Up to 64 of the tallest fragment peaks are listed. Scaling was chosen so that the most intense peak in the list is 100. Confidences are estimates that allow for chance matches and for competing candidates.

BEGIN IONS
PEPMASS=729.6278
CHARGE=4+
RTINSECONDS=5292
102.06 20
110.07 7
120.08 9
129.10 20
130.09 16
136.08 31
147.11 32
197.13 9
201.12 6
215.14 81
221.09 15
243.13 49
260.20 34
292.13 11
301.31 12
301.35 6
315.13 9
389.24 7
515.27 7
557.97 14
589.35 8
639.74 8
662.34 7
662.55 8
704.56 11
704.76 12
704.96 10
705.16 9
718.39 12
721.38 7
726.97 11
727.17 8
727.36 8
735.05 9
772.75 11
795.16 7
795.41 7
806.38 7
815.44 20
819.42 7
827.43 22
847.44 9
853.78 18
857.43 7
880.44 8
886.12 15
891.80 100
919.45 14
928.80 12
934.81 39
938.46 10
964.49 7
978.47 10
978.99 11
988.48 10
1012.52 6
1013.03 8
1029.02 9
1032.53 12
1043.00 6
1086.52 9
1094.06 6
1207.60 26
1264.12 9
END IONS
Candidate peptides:
1. LENDQIENLRQRFGGGQLEESLELK (prob. 99%)
Mods: none
Molecular formula: C124H203N37O44
Calculated mass: 2914.4785 Da
Precursor mass error: +1.2 ppm
Intensity explained: 59%
Cleavages seen: 15 of 24
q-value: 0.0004
Neutral mass: 2914.482 Da
Residues whose order the peaks leave open: E7-G14, G15-Q17
Assignments: 147.11 y1+ | 260.20 y2+ | 389.24 y3+ | 589.35 y5+ | 718.39 y6+ | 847.44 y7+ | 735.05 y19+++ | 772.75 y20+++ | 815.44 y21+++ | 853.78 y22+++ | 891.80 y23+++ | 934.81 y24+++ | 243.13 b2+ | 857.43 b14++ | 978.47 b17++ | 1207.60 b21++ | 1264.12 b22++ | 886.12 b23+++ | 129.10 y1-H2O+ | 130.09 y1-NH3+ | 215.14 a2+ | 201.12 internal SL | 102.06 E immonium | 120.08 F immonium
Likely also present: AENLLLDADMNIK, charge 2, m/z 730.38; its peaks: 315.13 b3+ | 806.38 y7+ | 919.45 y8+ | 1032.53 y9+ | 1086.52 b10+

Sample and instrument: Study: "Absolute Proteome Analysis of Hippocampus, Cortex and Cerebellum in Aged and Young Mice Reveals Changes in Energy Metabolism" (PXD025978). The biological source of the sample is Mus musculus. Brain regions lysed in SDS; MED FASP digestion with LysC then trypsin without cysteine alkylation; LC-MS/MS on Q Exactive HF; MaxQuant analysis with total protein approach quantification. Sample conditions: strain: C57BL/10J; extract: SDS lysate, MED FASP LysC and trypsin digest. Protease: trypsin. Setup: Q Exactive HF, HCD.